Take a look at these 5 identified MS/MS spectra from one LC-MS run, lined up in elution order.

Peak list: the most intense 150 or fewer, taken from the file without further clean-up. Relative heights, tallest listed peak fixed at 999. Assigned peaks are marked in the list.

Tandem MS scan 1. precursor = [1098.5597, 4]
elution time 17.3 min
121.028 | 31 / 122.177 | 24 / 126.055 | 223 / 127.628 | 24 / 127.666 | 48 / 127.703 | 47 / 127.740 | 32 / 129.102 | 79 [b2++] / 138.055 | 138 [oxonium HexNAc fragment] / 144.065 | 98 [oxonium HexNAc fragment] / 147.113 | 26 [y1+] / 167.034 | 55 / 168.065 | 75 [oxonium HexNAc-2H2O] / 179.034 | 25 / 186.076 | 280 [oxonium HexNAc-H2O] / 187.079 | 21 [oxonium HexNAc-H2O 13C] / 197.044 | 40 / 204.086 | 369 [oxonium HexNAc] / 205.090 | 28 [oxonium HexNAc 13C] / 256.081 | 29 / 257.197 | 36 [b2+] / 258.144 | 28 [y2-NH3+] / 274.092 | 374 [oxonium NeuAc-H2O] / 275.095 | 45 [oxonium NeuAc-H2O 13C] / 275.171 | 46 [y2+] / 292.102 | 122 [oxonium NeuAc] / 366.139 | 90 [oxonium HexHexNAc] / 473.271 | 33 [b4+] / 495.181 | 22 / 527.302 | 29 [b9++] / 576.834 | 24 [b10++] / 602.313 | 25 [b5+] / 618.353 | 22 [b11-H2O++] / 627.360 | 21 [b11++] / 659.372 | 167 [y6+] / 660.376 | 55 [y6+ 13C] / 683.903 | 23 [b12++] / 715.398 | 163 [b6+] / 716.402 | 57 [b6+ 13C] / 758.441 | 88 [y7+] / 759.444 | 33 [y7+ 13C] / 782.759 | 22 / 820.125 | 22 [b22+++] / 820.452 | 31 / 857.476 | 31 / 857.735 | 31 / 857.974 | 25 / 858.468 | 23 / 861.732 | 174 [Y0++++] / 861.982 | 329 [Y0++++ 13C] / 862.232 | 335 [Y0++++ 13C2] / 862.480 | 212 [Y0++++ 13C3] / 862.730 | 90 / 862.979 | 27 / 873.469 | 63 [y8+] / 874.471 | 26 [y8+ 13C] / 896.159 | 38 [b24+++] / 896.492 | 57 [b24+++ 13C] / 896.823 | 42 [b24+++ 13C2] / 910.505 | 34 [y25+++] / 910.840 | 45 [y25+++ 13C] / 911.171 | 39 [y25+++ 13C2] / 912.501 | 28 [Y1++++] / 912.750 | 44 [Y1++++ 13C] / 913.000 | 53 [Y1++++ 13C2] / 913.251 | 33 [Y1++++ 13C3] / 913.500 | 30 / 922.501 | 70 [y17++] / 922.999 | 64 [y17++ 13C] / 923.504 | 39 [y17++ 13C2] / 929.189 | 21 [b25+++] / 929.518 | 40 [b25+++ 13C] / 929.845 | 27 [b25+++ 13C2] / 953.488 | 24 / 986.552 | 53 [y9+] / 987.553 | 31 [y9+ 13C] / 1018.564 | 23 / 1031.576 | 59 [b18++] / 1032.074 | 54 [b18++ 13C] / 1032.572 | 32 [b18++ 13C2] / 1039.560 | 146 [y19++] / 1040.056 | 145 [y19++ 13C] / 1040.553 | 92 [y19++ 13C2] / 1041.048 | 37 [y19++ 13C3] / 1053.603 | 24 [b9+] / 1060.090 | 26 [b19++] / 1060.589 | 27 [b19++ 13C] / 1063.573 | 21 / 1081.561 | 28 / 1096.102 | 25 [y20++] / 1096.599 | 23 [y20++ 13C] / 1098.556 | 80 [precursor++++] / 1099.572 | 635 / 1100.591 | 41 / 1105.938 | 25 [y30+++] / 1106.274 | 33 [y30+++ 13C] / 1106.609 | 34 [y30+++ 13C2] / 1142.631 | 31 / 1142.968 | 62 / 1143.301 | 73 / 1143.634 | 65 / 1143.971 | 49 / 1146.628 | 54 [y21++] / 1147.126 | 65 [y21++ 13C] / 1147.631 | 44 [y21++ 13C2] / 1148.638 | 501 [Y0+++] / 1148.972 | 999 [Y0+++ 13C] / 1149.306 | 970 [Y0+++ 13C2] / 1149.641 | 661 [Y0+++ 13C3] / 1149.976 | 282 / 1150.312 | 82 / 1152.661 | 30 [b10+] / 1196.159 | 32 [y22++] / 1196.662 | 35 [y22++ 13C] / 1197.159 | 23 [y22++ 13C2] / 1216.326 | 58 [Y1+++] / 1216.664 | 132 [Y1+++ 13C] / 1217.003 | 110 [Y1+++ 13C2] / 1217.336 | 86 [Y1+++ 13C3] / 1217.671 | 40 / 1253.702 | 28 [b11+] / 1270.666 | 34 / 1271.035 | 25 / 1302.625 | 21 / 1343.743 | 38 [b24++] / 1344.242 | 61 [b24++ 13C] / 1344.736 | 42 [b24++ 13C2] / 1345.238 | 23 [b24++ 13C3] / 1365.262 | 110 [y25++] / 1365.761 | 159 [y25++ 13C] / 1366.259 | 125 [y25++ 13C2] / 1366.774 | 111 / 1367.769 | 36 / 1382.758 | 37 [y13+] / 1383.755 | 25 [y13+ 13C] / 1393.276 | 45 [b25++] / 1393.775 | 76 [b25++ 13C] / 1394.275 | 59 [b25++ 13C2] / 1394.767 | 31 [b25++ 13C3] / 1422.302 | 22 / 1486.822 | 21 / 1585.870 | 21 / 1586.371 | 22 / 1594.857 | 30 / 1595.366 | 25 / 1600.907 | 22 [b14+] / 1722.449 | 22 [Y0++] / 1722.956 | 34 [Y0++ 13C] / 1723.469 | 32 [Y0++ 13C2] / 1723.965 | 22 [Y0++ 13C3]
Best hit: KKTDELPQLVTLPHPNLHGPEILDVPSTVQK plus O-linked sugar of composition HexNAc1Hex1NeuAc2 (+947.323 Da), site not determined
Confidence in the match: 90%
Close rivals: n/a

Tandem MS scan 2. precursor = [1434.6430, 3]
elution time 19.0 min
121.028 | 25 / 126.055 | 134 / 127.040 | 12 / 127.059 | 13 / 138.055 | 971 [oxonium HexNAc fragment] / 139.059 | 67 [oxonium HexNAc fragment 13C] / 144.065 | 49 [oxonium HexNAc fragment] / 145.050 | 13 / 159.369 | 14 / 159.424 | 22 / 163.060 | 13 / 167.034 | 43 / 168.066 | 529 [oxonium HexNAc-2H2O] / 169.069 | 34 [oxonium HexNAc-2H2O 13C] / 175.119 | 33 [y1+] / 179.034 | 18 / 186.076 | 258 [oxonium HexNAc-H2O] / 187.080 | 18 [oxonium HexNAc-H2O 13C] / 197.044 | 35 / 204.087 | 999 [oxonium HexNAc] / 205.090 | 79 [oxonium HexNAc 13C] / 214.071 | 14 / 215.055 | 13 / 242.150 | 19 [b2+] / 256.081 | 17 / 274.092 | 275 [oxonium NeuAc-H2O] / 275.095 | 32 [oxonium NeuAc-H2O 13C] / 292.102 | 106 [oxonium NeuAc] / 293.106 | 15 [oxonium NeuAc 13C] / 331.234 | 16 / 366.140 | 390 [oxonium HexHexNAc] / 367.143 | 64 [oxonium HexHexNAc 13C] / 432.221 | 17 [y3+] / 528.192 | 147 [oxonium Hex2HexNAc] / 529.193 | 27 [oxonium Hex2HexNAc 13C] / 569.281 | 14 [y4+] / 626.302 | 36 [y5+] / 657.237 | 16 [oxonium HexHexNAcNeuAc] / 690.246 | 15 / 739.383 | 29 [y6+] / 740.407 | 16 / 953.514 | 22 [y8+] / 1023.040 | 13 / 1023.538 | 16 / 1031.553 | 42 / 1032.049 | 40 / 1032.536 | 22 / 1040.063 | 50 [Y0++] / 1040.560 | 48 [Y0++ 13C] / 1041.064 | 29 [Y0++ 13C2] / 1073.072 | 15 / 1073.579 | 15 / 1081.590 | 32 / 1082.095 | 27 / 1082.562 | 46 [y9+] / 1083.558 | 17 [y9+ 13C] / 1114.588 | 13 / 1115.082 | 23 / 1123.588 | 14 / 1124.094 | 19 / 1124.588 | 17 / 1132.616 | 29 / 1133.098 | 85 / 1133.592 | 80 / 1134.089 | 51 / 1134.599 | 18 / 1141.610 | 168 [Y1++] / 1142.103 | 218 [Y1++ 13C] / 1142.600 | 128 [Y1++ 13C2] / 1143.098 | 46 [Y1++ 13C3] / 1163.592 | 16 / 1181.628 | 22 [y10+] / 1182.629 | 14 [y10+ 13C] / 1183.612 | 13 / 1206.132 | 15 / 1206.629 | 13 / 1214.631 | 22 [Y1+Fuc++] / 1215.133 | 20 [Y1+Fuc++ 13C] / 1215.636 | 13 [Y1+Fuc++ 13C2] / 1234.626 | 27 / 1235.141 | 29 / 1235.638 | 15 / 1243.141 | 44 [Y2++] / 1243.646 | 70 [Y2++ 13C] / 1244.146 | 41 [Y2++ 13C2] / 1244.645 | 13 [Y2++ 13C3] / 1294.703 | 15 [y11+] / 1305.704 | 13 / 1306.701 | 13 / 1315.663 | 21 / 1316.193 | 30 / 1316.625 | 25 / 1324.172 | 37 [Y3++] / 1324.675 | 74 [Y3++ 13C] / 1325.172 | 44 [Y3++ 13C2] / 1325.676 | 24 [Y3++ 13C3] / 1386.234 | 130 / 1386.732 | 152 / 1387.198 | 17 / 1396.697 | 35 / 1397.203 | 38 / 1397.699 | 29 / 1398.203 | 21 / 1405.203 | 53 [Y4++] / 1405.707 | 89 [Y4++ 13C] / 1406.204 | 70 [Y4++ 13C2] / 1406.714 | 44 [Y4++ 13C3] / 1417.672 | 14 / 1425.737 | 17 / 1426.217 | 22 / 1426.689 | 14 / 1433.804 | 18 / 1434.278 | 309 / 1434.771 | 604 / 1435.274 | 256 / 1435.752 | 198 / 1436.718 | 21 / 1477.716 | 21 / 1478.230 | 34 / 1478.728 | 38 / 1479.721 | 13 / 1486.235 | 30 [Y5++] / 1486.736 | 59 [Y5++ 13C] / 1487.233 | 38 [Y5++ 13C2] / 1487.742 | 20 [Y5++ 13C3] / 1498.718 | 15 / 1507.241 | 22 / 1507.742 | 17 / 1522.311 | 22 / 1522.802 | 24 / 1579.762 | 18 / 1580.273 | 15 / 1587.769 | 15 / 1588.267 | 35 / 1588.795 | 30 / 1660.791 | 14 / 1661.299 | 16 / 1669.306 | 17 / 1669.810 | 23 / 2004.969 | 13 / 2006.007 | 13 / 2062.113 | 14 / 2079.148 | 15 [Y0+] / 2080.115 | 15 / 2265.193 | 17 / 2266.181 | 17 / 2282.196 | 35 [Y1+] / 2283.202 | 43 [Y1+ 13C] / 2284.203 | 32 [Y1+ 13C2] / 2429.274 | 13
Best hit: QLLAN(+2221.79)SSALVETILGHQER as its M+1 isotope
Confidence in the match: 90%
Close rivals: n/a
Calculated monoisotopic mass: 4299.8998 Da
Bonds covered: 10 of 18
Residues whose order the peaks leave open: Q1-L2, L3-A8, T12-I13, Q17-E18

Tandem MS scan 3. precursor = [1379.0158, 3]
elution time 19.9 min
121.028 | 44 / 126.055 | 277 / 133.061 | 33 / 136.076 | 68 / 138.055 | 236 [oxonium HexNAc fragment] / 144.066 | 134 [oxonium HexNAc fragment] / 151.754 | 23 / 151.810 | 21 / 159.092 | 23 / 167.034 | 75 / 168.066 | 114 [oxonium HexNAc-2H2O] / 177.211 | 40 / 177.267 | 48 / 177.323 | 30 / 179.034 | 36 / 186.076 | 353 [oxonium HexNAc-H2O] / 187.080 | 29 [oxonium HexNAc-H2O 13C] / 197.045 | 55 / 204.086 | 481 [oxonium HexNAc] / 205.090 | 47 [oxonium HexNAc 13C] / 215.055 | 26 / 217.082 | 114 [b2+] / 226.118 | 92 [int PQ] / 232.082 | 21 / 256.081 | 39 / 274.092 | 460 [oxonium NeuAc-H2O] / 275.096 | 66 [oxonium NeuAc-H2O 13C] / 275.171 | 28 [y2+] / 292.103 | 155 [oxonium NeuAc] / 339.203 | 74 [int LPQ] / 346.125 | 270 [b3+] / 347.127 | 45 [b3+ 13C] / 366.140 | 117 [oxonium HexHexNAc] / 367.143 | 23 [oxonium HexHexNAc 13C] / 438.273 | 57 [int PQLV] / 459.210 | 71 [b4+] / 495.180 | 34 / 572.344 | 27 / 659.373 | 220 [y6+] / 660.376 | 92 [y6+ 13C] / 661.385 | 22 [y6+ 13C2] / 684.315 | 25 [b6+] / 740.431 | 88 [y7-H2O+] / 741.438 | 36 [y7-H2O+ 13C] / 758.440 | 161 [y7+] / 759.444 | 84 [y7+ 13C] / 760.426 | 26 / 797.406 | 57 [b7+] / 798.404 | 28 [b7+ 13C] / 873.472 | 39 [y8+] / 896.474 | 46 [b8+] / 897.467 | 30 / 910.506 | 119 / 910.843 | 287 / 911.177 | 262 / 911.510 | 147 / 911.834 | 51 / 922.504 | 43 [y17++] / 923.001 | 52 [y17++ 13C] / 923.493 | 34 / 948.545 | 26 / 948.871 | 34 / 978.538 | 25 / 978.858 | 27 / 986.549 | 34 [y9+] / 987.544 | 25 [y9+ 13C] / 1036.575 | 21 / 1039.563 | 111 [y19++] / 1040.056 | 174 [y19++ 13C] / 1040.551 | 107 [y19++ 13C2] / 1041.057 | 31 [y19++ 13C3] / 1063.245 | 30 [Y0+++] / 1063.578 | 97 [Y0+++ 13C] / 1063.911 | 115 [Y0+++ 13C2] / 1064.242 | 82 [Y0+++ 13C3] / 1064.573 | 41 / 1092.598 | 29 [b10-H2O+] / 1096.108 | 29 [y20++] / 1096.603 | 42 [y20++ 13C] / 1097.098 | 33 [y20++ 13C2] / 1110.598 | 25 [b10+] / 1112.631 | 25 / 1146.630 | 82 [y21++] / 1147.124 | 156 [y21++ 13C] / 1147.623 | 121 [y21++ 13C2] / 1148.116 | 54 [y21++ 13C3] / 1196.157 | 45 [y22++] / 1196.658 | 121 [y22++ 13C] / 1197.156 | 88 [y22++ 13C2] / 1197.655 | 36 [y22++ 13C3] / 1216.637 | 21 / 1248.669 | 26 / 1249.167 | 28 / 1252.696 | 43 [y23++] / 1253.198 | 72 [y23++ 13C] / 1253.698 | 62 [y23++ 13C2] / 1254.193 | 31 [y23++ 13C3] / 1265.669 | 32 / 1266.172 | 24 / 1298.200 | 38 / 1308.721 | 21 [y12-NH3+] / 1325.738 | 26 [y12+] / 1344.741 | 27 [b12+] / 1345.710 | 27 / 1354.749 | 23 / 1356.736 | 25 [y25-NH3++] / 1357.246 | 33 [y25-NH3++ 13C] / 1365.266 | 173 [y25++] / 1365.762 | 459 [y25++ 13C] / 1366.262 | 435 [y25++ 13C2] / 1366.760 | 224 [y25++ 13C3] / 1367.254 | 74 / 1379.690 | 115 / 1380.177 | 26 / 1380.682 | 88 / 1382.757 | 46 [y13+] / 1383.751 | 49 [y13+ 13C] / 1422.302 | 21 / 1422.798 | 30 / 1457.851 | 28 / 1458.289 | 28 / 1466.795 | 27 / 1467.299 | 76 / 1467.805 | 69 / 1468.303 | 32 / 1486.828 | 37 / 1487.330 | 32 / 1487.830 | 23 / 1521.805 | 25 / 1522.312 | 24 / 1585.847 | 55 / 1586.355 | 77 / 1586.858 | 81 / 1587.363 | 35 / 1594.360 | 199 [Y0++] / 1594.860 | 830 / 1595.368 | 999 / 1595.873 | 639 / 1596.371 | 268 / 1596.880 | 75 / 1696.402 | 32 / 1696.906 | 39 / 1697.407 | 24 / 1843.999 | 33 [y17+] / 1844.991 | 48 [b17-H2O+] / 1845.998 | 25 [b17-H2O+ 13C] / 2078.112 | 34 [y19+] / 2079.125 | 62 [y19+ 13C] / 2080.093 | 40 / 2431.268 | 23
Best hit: TDELPQLVTLPHPNLHGPEILDVPSTVQK, carrying O-linked sugar of composition HexNAc1Hex1NeuAc2 (+947.323 Da) at an undetermined site
Confidence in the match: 90%
Close rivals: n/a

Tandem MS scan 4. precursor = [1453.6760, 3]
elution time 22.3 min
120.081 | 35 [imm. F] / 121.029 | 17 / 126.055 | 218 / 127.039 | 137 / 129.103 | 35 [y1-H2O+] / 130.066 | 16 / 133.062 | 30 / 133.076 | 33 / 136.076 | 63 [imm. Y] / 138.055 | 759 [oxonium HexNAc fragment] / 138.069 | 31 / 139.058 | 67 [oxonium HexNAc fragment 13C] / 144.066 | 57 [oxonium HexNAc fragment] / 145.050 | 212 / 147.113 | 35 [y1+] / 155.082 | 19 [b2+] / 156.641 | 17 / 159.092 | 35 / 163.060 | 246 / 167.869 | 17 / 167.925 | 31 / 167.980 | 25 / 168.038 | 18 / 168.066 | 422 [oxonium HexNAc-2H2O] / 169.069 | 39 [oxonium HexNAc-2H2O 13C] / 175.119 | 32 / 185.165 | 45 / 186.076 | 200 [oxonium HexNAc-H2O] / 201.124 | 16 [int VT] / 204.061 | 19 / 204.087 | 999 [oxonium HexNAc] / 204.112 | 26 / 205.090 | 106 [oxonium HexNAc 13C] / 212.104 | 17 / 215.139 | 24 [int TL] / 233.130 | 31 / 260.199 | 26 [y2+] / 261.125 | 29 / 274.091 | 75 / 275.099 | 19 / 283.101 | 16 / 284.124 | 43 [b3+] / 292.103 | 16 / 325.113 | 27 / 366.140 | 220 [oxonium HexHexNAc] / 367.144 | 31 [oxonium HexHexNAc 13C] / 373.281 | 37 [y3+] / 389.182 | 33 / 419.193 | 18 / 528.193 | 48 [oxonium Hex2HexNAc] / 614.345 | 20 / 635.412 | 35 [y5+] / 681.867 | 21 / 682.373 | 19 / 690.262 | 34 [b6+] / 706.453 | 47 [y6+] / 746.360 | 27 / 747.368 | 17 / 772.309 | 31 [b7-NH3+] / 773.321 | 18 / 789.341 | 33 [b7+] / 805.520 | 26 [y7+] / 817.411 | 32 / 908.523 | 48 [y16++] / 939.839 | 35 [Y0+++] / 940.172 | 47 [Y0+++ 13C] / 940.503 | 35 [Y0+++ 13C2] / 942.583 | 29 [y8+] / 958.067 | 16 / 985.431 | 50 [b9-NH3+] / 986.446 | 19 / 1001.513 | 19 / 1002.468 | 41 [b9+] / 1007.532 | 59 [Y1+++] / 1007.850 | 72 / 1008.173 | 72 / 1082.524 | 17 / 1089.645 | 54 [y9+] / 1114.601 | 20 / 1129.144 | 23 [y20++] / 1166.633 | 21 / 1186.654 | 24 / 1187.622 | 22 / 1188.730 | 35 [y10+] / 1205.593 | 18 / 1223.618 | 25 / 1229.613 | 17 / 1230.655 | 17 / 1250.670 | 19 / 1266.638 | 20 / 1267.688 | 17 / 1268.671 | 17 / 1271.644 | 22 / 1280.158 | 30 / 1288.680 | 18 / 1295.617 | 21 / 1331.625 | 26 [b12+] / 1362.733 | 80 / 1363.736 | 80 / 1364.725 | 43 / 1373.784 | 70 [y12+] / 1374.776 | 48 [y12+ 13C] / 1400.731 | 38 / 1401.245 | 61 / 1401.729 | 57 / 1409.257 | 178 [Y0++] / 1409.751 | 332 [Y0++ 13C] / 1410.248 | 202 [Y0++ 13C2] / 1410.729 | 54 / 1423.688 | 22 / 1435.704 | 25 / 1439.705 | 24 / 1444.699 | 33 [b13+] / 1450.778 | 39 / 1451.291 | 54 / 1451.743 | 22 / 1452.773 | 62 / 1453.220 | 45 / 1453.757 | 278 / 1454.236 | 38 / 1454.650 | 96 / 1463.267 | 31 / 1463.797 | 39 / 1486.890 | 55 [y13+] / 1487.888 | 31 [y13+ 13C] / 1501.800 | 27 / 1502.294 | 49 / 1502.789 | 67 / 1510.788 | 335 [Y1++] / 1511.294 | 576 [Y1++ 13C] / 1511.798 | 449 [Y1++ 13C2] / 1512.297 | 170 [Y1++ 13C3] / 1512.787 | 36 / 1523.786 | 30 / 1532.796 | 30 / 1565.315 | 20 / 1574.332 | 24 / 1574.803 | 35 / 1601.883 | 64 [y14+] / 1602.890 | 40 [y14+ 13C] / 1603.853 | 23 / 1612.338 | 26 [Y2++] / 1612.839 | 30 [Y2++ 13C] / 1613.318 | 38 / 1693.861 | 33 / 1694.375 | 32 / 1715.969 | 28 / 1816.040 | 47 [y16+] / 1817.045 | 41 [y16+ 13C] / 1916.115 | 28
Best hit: GPEYNEVNVTLDLGQVFHVAYVLIK, glycosylated (about 1541 Da of glycan, composition uncertain), taking the precursor as the M+1 isotope peak
Confidence in the match: 90%
Close rivals: n/a

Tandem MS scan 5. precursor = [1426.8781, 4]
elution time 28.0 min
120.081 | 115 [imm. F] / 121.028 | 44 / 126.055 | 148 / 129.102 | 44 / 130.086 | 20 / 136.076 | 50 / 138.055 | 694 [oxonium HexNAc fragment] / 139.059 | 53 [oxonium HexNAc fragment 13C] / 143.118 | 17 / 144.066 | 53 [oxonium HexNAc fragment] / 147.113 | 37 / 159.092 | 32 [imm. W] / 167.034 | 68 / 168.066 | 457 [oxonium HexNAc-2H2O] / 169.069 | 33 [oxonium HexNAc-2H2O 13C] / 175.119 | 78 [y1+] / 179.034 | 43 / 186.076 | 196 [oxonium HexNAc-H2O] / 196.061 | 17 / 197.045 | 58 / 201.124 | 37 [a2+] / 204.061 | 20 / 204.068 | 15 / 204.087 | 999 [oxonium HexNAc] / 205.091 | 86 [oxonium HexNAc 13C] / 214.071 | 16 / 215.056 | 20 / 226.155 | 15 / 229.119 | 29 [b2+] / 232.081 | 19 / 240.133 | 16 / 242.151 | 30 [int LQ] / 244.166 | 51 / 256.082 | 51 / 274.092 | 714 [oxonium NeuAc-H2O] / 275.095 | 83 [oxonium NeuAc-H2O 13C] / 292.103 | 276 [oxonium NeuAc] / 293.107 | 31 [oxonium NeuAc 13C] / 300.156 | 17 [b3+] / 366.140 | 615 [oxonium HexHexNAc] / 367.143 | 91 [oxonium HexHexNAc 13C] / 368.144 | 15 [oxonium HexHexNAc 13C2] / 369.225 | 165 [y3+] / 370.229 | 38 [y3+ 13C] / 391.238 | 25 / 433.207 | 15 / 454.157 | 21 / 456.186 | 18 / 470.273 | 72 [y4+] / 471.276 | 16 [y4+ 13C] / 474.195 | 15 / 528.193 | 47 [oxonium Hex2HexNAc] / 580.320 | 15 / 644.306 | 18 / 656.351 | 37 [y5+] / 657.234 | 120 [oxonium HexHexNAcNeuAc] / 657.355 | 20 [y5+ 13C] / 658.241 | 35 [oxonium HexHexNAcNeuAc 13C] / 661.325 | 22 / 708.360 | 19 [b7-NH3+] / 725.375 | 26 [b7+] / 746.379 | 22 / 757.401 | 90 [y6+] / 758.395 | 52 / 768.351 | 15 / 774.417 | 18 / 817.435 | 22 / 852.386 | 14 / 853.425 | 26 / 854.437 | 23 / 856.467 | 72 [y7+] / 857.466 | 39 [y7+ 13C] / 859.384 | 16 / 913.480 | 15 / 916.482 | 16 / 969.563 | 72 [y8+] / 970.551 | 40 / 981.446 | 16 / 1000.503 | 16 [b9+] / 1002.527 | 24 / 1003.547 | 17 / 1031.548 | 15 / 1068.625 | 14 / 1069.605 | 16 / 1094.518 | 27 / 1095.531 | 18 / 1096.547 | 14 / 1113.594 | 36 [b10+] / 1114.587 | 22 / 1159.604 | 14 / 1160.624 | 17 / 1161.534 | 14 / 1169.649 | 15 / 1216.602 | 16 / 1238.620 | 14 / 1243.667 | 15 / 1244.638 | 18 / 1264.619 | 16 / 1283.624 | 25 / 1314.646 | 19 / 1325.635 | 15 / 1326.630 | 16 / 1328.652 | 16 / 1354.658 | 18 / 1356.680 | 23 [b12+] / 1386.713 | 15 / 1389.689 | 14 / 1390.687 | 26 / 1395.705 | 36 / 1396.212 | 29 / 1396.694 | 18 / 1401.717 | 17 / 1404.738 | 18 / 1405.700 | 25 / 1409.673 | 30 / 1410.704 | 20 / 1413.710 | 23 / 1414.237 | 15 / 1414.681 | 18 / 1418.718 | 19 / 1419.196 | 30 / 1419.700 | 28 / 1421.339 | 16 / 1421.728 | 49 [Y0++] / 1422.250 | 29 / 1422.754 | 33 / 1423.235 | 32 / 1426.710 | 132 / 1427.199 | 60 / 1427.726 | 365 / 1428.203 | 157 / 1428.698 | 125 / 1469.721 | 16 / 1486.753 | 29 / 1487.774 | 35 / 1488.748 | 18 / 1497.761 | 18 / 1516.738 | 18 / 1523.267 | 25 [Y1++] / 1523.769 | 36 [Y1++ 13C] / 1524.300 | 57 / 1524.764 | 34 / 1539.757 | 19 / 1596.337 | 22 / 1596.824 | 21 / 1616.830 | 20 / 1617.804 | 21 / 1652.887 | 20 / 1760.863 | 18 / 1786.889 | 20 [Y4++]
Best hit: LDAPTNLQFIN(+2861.00)ETDTTVIVTWTPPR as its M+1 isotope
Confidence in the match: 90%
Close rivals: n/a
Calculated monoisotopic mass: 5702.4549 Da
Bonds covered: 13 of 24
Residues whose order the peaks leave open: L1-D2, P4-L7, Q8-F9, N11-E12, T13-V17

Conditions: Enzyme: trypsin. Frag. method: HCD.